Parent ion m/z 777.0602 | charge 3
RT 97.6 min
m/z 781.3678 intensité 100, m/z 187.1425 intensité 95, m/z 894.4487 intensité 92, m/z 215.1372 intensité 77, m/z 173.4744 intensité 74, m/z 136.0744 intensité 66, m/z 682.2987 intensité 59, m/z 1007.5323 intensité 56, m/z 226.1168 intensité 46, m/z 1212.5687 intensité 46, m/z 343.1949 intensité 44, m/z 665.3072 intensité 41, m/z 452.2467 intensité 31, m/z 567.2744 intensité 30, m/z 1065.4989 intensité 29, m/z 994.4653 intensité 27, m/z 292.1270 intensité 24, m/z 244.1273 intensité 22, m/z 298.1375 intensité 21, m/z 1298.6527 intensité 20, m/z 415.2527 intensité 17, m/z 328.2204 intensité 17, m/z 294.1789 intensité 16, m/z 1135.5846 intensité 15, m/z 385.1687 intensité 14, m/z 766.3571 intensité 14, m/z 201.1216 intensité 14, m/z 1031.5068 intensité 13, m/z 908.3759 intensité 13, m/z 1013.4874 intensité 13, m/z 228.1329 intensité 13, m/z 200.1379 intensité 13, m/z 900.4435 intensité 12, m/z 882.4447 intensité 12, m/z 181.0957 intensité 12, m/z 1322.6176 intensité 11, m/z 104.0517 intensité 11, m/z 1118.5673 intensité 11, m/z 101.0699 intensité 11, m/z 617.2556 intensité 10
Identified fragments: y2 +FK = 294.1789, y4 +GT = 452.2467, y5 +D = 567.2744, y6 +D = 682.2987, y7 +V = 781.3678, y8 +L = 894.4487, y9 +L = 1007.5323, y10 +Q = 1135.5846, y11 +Y = 1298.6527, b2 +TL = 215.1372, b3 +I = 328.2204, b4 +S = 415.2527, b10 = 1031.5068, b12 +YQ = 1322.6176, y10-NH3 = 1118.5673, b9-H2O = 882.4447, b10-H2O = 1013.4874, a2 = 187.1425, int. IS = 201.1216, int. YQ = 292.1270, int. PAE = 298.1375, int. SPAE = 385.1687, int. PAESTM = 617.2556, immonium Q = 101.0699, immonium M = 104.0517, immonium Y = 136.0744
Best match: TLISPAESTMYQLLVDDGTFK [99%]
Matched intensity: 68%
Bonds covered: 12 of 20
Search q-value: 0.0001
Taxon: Labeo rohita
Observed mass: 2328.159 Da

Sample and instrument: Organism(s): Labeo rohita. Sample conditions: material: intestine tissue; treatment: vehicle (PBS injection); time: 48 hours post infection. The peptides result from digestion with trypsin. The peptide ions were fragmented by HCD; the mass spectrometer was Orbitrap Fusion.